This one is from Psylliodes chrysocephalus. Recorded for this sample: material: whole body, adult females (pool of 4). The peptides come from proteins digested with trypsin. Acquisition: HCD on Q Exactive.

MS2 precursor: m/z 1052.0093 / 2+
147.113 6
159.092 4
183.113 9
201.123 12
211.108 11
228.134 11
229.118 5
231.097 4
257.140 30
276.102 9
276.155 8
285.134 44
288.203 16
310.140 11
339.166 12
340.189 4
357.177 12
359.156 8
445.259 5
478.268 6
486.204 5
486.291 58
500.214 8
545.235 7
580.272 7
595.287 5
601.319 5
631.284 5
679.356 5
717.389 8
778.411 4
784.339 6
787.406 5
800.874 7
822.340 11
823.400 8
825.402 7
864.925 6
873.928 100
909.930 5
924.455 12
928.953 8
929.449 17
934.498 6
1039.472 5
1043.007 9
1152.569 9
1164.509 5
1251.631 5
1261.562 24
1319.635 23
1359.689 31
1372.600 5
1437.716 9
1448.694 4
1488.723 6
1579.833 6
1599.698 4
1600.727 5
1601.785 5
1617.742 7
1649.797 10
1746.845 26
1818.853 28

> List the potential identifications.
EVQPPDWVLDHWDPLEK (near certain, 99%)

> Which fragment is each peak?
147.113: y1, 159.092: immonium W, 201.123: a2, 211.108: b2-H2O, 228.134: int. VQ, 229.118: b2, 276.155: y2, 310.140: int. PPD, 339.166: b3-H2O, 340.189: int. PLE, 357.177: b3, 486.291: y4, 595.287: int. PPDWV, 601.319: y5, 825.402: y13²⁺, 864.925: y14-H2O²⁺, 873.928: y14²⁺, 924.455: y7, 928.953: y15-H2O²⁺, 929.449: y15-NH3²⁺, 1043.007: p-H2O²⁺, 1152.569: y9, 1251.631: y10, 1437.716: y11, 1617.742: b13, 1649.797: y13, 1746.845: y14

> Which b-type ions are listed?
b2, b3 and b13.

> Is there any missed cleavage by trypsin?
Missed sites: 0.